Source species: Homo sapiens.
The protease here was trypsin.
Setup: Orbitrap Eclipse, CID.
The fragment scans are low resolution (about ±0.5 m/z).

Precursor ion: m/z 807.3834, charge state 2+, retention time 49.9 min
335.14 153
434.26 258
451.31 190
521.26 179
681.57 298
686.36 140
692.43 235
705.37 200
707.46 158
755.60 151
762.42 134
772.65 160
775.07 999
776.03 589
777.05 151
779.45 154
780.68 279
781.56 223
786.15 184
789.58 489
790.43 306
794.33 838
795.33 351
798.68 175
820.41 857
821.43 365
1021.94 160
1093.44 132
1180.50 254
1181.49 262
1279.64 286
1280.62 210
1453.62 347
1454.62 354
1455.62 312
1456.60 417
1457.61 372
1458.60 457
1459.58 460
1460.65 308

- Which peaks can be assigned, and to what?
  335.14,y2
707.46,y5
794.33,y6
1093.44,y9
1180.50,y10
434.26,b1
705.37,b4
820.41,b5
1279.64,b9
521.26,y4 or b2
798.68,precursor-H2O++
795.33,y6 iso1
821.43,b5 iso1
1280.62,b9 iso1

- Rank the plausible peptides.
  (tmtpro)-ESLADSWGEC(cam)R [0.99]

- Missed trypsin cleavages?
  None.

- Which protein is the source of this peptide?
  Clusterin-like protein 1 (CLUL1, Q15846), residues 107 to 117.